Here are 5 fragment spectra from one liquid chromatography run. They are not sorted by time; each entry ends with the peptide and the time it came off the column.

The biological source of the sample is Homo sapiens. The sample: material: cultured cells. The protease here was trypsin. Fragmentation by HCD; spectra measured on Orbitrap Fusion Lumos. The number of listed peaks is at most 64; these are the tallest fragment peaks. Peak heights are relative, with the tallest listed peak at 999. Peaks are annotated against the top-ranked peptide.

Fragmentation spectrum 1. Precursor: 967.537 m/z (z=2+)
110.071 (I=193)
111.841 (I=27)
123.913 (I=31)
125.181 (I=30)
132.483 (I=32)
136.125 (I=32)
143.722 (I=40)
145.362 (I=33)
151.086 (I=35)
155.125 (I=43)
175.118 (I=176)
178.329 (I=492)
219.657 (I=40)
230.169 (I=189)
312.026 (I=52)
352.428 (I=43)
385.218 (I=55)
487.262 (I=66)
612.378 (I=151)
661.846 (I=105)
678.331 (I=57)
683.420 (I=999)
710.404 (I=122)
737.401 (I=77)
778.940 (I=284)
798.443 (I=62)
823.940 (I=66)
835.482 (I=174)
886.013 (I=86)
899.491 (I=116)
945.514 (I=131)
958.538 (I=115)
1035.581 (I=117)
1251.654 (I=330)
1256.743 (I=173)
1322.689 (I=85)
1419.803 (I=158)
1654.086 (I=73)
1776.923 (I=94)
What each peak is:
ion	m/z
immonium H	110.071
y1	175.118
tag ion	230.169
y3-NH3	385.218
y5	612.378
b9++	661.846
b5	678.331
y6	683.420
y10++	710.404
internal YK[TMT6plex]TD	737.401
y11++	778.940
y7	798.443
b12++	823.940
y12++	835.482
y13++	886.013
y8	899.491
precursor-H2O++	958.538
b6	1035.581
b8	1251.654
y9	1256.743
b9	1322.689
y10	1419.803
Possible peptides:
1) YTLHYK[TMT6plex]TDAPLNIR 0.99
tR = 40.0 min

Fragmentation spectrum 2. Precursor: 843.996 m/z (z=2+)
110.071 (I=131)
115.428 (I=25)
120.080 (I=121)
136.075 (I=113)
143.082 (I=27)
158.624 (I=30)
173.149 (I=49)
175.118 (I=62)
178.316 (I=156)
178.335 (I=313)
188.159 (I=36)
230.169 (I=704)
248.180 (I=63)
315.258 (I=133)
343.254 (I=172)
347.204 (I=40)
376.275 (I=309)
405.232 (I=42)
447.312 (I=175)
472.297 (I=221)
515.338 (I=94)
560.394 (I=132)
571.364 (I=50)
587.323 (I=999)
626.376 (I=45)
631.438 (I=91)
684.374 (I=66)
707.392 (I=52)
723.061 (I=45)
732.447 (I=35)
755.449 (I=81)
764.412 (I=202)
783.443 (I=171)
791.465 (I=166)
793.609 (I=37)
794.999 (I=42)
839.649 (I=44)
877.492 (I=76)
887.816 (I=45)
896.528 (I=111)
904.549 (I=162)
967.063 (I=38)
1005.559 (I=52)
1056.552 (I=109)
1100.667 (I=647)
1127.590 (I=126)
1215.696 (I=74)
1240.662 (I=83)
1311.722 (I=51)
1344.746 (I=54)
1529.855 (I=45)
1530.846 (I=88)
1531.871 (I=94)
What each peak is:
ion	m/z
tag ion	230.169
a1	315.258
b1	343.254
y1	376.275
y2	447.312
b2	472.297
y3	560.394
b3	587.323
y4	631.438
b4	684.374
a5	755.449
b5	783.443
y5	791.465
b6	896.528
y6	904.549
b7	1056.552
y8	1100.667
b8	1127.590
y9	1215.696
b10	1311.722
y10	1344.746
Possible peptides:
1) [TMT6plex]-LEDPVLC[Carbamidomethyl]ALAK[TMT6plex] 0.99
tR = 80.1 min

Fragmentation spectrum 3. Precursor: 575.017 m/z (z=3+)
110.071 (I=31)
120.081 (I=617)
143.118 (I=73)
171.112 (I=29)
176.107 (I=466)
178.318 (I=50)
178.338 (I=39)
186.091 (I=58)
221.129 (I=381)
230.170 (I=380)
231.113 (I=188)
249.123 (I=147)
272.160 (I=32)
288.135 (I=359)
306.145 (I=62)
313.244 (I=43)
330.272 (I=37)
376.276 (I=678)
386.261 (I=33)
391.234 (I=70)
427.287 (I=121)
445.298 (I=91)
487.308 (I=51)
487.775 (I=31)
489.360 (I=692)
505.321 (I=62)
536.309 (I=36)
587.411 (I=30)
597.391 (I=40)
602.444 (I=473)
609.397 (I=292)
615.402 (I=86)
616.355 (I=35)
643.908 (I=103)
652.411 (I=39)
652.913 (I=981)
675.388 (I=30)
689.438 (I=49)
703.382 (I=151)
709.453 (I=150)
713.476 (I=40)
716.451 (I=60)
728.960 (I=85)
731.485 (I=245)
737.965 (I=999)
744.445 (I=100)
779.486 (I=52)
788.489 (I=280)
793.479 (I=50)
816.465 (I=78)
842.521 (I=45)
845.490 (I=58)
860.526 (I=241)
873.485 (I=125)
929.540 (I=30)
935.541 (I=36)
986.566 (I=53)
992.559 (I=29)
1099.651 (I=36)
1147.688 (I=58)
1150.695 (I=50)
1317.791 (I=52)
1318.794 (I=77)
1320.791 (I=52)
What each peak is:
ion	m/z
immonium F	120.081
internal GL-CO	143.118
internal GL	171.112
a2	221.129
tag ion	230.170
b2-H2O	231.113
b2	249.123
internal TGL	272.160
b3-H2O	288.135
b3	306.145
y1	376.276
internal SK[TMT6plex]-H2O	427.287
internal SK[TMT6plex]	445.298
internal K[TMT6plex]E	487.308
b7-H2O++	487.775
y2	489.360
y3	602.444
y6++	609.397
internal GLSK[TMT6plex]	615.402
y7-H2O++	643.908
y7++	652.913
internal SK[TMT6plex]EE	703.382
y8++	709.453
y4-H2O	713.476
y9-H2O++	728.960
y4	731.485
y9++	737.965
y10-H2O++	779.486
y10++	788.489
y5-H2O	842.521
y5	860.526
b7	992.559
Possible peptides:
1) FTGLSK[TMT6plex]EELLK[TMT6plex] 0.99
tR = 54.3 min

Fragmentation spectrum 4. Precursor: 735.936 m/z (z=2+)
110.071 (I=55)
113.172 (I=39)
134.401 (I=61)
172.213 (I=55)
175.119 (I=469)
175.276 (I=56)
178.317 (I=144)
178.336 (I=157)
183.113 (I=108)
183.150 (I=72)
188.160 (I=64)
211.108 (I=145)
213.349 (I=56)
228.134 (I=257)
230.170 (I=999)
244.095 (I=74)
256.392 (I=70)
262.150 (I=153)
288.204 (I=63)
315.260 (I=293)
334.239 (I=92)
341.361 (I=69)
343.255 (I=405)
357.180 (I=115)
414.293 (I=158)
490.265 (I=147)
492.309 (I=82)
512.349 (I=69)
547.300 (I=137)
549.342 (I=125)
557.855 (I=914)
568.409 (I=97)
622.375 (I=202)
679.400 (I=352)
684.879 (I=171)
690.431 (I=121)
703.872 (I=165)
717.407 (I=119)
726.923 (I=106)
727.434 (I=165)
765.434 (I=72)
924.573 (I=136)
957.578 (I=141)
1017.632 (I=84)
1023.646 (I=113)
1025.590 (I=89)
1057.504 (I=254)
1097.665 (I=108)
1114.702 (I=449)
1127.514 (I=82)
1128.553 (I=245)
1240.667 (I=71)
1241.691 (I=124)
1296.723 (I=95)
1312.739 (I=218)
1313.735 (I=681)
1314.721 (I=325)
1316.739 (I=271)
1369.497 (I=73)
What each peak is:
ion	m/z
y1	175.119
b2-NH3	211.108
b2	228.134
tag ion	230.170
b3	357.180
y4	547.300
y7-NH3++	549.342
y7++	557.855
y8++	622.375
y9++	679.400
precursor-H2O++	726.923
precursor-NH3++	727.434
b6	924.573
y6	1017.632
b7	1023.646
y7-NH3	1097.665
y7	1114.702
Possible peptides:
1) LNEPIK[TMT6plex]VLC[Carbamidomethyl]R 0.98
tR = 37.4 min

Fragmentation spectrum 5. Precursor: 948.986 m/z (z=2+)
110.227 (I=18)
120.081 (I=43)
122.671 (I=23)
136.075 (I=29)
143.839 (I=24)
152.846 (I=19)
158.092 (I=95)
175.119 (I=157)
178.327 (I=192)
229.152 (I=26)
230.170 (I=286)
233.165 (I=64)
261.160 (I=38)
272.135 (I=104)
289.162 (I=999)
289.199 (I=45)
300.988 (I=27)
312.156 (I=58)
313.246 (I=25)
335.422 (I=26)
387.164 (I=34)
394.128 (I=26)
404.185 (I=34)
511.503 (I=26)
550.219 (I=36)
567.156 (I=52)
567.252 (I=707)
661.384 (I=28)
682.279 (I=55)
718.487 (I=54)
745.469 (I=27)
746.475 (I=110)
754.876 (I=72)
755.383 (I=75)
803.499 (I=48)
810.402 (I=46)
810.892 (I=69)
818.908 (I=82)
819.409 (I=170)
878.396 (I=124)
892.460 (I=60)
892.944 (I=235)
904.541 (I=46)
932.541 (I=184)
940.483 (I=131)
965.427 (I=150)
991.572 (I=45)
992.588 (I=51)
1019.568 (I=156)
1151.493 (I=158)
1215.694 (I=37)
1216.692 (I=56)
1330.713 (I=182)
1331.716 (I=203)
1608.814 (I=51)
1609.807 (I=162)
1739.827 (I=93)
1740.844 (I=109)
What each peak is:
ion	m/z
immonium F	120.081
immonium Y	136.075
y1-NH3	158.092
y1	175.119
tag ion	230.170
a2	233.165
b2	261.160
y3-NH3	272.135
y3	289.162
internal PVD	312.156
y4-NH3	387.164
y4	404.185
y5-NH3	550.219
y5	567.252
y6	682.279
b4	746.475
y12++	754.876
y12++ isotope	755.383
b5	803.499
y13-NH3++	810.402
y13++	818.908
y8	878.396
a6	904.541
b6	932.541
precursor-NH3++	940.483
y9	965.427
a7	991.572
b7	1019.568
y11	1151.493
b9	1215.694
b9 isotope	1216.692
b10	1330.713
b10 isotope	1331.716
b12	1608.814
Possible peptides:
1) IFQK[TMT6plex]GESPVDYDGGR 0.99
tR = 37.7 min